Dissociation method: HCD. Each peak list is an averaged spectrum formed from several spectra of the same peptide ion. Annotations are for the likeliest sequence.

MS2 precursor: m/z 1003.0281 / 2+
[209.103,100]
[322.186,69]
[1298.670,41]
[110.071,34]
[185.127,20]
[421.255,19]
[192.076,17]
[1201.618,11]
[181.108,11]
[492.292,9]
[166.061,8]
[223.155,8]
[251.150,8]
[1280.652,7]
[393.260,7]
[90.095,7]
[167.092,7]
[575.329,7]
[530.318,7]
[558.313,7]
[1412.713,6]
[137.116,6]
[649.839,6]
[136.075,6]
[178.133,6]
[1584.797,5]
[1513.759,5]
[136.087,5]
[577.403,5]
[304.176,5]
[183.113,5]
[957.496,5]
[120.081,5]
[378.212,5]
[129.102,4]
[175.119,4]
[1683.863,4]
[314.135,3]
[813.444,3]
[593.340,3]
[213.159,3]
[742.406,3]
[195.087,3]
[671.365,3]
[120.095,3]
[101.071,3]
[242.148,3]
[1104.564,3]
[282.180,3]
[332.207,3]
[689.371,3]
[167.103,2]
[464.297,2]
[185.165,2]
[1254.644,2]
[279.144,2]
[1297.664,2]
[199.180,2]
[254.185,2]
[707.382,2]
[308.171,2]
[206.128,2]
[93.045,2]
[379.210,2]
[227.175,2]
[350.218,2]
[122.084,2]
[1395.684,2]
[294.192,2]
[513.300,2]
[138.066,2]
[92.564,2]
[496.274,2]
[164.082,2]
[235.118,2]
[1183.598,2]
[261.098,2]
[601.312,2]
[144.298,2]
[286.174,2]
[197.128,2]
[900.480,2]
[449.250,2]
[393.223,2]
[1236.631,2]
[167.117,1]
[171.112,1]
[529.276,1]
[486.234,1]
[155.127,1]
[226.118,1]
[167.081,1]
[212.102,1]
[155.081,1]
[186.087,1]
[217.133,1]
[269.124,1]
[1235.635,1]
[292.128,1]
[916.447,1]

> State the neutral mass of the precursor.
2004.042 Da. Working: subtract the proton mass 1.00728 from the m/z, then multiply by 2.

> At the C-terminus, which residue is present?
The residue is arginine (R).

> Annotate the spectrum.
y1 (185.13), y2 (286.17), y4 (513.30), y6 (671.37), y7 (742.41), y8 (813.44), y9 (900.48), y10 (957.50), y11 (1104.56), y12 (1201.62), y12++ (601.31), y13 (1298.67), y13++ (649.84), y14 (1412.71), y15 (1513.76), y16 (1584.80), y17 (1683.86), b2 (209.10), b3 (322.19), b4 (421.26), b5 (492.29), b6 (593.34), b7 (707.38), y1-H2O (167.12), y4-NH3 (496.27), y12-H2O (1183.60), y13-H2O (1280.65), y14-NH3 (1395.68), b3-H2O (304.18), b6-H2O (575.33), b7-H2O (689.37), a2 (181.11), a3 (294.19), a4 (393.26), a5 (464.30), internal VA (171.11), internal IV-CO (185.17), internal NP (212.10), internal IV (213.16), internal HI-CO (223.16), internal HI (251.15), internal FGS (292.13), internal HIV (350.22), internal PPFGS (486.23), immonium H (110.07), immonium F (120.08)

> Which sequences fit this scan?
1) AHIVATNPPFGSAAGTNITR(+10) 99%

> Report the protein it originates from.
Type I restriction enzyme EcoKI methylase subunit (hsdM, P08957), residues 260 to 279.